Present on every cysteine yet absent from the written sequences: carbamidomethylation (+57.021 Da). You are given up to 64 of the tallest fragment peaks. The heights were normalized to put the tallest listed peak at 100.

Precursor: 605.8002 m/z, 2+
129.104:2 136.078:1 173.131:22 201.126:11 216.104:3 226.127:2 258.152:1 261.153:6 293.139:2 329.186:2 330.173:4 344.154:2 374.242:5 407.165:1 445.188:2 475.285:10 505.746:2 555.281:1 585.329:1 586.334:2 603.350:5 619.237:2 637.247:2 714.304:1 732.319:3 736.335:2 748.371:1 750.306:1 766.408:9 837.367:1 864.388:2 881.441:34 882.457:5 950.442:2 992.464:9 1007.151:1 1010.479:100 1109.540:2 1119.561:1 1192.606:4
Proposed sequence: TVEDYQTLNK
Chance of being right: 99%
Modified residues: none
Backbone bonds with an ion: 8 of 9
Measured neutral mass: 1209.586 Da
Fragment annotation: 261.15 = y2, 374.24 = y3, 475.29 = y4, 603.35 = y5, 766.41 = y6, 881.44 = y7, 1010.48 = y8, 505.75 = y8(2+), 1109.54 = y9, 555.28 = y9(2+), 201.13 = b2, 445.19 = b4, 837.37 = b7, 950.44 = b8, 129.10 = y1-H2O, 585.33 = y5-H2O, 992.46 = y8-H2O, 173.13 = a2, 329.19 = int TLN, 136.08 = immonium Y

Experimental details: Digestion was done with trypsin.